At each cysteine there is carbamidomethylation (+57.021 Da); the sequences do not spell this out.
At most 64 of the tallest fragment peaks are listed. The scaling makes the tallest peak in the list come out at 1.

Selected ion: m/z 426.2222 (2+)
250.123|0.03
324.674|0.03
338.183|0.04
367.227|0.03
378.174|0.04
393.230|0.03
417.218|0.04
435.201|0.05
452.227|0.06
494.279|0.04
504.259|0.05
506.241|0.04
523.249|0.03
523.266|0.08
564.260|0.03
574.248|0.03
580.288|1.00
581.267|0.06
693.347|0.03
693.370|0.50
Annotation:
- y2, 338.183
- y3, 452.227
- y4, 523.266
- y5, 580.288
- y6, 693.370
- y3-NH3, 435.201
- y4-NH3, 506.241
- precursor-H2O^2, 417.218
Peptide: GTLGANYR
How sure: firm
Also possible: none found
Mods: none
Molecular formula: C36H58N12O12
Monoisotopic mass: 850.4297 Da
Precursor mass error: +0.2 ppm
Explained intensity: 81%
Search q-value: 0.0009
Measured neutral mass: 850.430 Da

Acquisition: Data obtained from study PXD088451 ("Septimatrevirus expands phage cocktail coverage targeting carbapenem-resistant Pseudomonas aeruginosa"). Proteins were subjected to digestion with trypsin. Run on timsTOF HT.